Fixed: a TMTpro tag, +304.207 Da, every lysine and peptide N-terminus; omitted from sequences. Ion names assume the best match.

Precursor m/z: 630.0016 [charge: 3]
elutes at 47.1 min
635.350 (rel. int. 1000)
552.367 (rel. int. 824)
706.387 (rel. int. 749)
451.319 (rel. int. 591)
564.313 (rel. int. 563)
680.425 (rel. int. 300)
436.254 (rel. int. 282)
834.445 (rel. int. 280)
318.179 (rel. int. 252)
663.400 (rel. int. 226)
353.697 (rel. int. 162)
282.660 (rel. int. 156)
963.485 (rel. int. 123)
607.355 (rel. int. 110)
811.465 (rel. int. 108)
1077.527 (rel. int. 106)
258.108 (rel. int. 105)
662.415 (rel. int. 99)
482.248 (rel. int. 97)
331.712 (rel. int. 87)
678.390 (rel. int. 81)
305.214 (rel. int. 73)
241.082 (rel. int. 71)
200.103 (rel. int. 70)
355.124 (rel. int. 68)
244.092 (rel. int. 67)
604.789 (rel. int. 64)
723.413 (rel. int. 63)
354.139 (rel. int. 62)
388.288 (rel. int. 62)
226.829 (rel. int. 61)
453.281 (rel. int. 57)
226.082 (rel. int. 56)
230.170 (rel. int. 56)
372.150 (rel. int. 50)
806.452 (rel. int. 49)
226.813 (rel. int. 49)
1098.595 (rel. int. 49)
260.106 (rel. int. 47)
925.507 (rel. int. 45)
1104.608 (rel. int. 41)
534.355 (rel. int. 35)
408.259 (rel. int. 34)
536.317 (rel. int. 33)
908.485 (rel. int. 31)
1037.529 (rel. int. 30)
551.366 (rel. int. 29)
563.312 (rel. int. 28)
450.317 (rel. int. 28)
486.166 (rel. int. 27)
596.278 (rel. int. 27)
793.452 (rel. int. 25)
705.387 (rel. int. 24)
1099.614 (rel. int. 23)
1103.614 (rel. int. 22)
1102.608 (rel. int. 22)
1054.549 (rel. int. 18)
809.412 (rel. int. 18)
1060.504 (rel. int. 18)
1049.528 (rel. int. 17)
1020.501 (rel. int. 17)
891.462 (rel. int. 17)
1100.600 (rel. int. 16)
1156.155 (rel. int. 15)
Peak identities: y1 at 451.32; y2 at 552.37; y3 at 680.43; y4 at 811.47; y5 at 925.51; y6 at 1054.55; b1 at 436.25; b2 at 564.31; b3 at 635.35; b4 at 706.39; b5 at 834.45; b6 at 963.49; b7 at 1077.53; y2-H2O at 534.36; y3-H2O at 662.42; y3-NH3 at 663.40; y3-H2O++ at 331.71; y4-H2O at 793.45; y5-NH3 at 908.49; y6-NH3 at 1037.53; b7-NH3 at 1060.50; a1 at 408.26; a2 at 536.32; a3 at 607.36; a4 at 678.39; a5 at 806.45; a7 at 1049.53; internal-QA at 200.10; internal-EN-H2O at 226.08; internal-EN at 244.09; internal-QE at 258.11; internal-MQ at 260.11; internal-QEN-H2O at 354.14; internal-QEN at 372.15; whole tag at 305.21
Likeliest peptide: MQAAQENMQTK (prob. 99%)
Modifications: only the fixed ones | Elemental formula: C66[13C]14H136N18[15N]4O25S2 | Theoretical neutral mass: 1886.9839 Da | Source protein: Uncharacterized protein (Bd0161, Q6MRC7) | Location: 384-394 | Taxon: Bdellovibrio bacteriovorus | Residues the ladder does not order: none

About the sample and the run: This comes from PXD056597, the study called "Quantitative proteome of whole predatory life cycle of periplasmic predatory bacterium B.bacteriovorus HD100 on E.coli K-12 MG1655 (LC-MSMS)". The material is from Bdellovibrio bacteriovorus HD100. Experimental condition: strain: HD100 and K-12 MG1655; material: cell pellet; genotype: wild type; medium: Ca/HEPES buffer. Protein digestion was performed with trypsin. Acquisition instrument: Orbitrap Fusion Lumos.